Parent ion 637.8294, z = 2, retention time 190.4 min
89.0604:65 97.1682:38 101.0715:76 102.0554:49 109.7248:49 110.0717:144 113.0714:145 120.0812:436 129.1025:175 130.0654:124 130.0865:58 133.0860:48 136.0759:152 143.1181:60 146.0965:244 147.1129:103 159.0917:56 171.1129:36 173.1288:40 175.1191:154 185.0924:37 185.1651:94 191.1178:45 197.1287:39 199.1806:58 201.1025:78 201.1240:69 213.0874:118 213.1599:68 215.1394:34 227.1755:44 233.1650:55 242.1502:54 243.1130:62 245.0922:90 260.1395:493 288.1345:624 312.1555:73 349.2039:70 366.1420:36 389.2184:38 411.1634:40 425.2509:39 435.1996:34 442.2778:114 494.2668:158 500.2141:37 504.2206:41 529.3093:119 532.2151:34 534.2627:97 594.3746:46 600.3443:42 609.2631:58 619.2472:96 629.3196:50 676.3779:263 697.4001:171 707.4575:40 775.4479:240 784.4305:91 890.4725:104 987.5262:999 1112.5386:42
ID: (+26.02)-FNPDVFSPGIR, probability 0.75
Neutral mass: 1273.644 Da
Peak identities: 175.12 is y1 +R, 442.28 is y4 +PGI, 529.31 is y5 +S, 676.38 is y6 +F, 775.45 is y7 +V, 890.47 is y8 +D, 987.53 is y9 +P, 494.27 is y9(2+), 288.13 is b2 +(+26.02)-FN, 500.21 is b4 +PD, 425.25 is y4-NH3, 146.10 is a1, 260.14 is a2, 629.32 is p-NH3(2+), 143.12 is internal GI-CO, 171.11 is internal GI, 185.09 is internal SP, 213.09 is internal PD, 312.16 is internal PDV, 120.08 is immonium F

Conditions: Species sampled: Drosophila melanogaster. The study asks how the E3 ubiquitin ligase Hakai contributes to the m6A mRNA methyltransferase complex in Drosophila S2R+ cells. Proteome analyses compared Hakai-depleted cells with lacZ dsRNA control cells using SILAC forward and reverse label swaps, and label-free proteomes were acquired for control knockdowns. The sample: strain: S2R+; material: cells; genotype: control knockdown (lacZ dsRNA). The peptides come from proteins digested with trypsin. Instrument: Q Exactive Plus, HCD.